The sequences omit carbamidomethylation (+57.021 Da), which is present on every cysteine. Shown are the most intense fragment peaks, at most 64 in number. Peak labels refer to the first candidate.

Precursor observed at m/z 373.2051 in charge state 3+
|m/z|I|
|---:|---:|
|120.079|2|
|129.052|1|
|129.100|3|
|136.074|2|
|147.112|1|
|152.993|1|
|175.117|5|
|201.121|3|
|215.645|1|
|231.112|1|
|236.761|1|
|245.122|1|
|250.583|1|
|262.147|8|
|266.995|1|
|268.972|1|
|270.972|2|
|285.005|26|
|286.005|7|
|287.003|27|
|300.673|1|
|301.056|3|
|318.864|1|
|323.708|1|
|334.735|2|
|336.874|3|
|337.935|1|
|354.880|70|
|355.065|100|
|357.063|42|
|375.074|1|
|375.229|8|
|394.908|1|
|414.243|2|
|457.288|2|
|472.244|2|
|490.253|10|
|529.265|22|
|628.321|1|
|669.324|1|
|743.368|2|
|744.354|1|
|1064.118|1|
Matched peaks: 175.117: y1, 262.147: y2, 375.229: y3, 490.253: y4, 414.243: b4, 529.265: b5, 628.321: b6, 743.368: b7, 472.244: b9++, 245.122: y2-NH3
Best hit: LRGSDVDISR
Match confidence: near certain, 98%
Modified residues: none
Elemental formula: C45H80N16O17
Calculated monoisotopic mass: 1116.5887 Da
Mass error: +4.2 ppm
Explained intensity: 16%
Backbone bonds with an ion: 6 of 9
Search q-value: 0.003
Order not fixed by the main ion series: L1-S4

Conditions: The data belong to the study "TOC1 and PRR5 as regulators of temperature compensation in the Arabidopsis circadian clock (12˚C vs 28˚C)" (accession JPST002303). Source species: Arabidopsis thaliana. Digestion protease: trypsin. These are HCD spectra acquired on Orbitrap Exploris 480.